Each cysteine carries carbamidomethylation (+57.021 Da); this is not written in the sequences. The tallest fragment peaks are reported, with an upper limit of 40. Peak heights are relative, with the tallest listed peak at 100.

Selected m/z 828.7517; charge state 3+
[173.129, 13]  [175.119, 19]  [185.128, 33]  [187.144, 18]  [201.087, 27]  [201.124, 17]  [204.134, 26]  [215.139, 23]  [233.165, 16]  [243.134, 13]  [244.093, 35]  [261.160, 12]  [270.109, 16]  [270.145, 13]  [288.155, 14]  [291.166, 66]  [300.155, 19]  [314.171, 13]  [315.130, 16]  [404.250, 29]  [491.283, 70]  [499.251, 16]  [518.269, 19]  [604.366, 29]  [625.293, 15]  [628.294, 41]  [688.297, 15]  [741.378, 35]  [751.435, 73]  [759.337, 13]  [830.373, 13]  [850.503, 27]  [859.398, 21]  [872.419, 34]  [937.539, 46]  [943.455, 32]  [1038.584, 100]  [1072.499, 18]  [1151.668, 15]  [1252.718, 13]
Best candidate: AIDQAELMAECTITSVFISLSGK, 99%
Modifications: only the fixed ones
Molecular formula: C107H178N26O37S2
Calculated monoisotopic mass: 2483.2288 Da
Mass error: +1.8 ppm
Backbone bonds with an ion: 19 of 22
Protein match: Cell division protein FtsA (ftsA, B6ELH2)
Location: 64-86
Taxon: Aliivibrio salmonicida
Residues the ladder does not order: A1-I2, Q4-A5, G22-K23
Fragment assignments: int(IS-28) (173.129), b2 (185.128), int(TI-28) (187.144), int(AE) (201.087), int(IS) (201.124), y2 (204.134), int(TI) (215.139), int(FI-28) (233.165), int(EL) (243.134), int(DQ) (244.093), int(FI) (261.160), int(TSV-18) (270.145), int(TSV) (288.155), y3 (291.166), b3 (300.155), int(AEL) (314.171), int(DQA) (315.130), y4 (404.250), y5 (491.283), b5 (499.251), y6 (604.366), b6 (628.294), b7 (741.378), y7 (751.435), y8 (850.503), b8 (872.419), y9 (937.539), b9 (943.455), y10 (1038.584), b10 (1072.499), y11 (1151.668), y12 (1252.718)

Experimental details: The biological source of the sample is Aliivibrio salmonicida LFI1238. Experimental condition: strain: LFI1238; medium: minimal medium with 1% beta-chitin as sole carbon source; time: mid-exponential phase. Enzyme: trypsin. Fragmentation: HCD; instrument: Q Exactive.